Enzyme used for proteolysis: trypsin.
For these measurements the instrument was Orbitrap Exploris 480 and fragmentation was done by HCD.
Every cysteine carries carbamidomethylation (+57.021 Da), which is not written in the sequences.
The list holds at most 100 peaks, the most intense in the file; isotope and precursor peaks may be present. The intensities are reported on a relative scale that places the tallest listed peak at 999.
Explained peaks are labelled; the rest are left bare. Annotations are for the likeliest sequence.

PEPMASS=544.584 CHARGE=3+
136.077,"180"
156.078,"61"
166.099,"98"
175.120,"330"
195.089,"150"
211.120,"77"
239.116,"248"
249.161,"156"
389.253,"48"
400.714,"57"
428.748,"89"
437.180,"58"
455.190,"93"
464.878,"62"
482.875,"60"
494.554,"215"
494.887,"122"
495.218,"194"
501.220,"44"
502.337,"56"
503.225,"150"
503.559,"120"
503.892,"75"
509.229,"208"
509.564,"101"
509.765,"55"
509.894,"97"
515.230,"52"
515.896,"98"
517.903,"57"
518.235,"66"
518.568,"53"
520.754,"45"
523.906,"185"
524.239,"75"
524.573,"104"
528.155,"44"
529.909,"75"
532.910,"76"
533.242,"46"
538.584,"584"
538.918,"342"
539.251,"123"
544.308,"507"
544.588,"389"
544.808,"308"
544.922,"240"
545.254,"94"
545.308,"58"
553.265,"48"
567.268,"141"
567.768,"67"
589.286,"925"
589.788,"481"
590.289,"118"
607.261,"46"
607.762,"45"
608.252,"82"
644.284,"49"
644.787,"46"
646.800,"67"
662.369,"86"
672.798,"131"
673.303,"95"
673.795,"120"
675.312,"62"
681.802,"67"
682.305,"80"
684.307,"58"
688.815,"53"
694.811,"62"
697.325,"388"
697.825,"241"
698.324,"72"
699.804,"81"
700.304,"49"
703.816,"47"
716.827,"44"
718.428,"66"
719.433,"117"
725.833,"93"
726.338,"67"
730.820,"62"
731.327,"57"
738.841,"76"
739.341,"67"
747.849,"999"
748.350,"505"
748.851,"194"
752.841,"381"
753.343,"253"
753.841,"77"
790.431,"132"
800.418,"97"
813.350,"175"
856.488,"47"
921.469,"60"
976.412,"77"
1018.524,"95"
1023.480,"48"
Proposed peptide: no confident match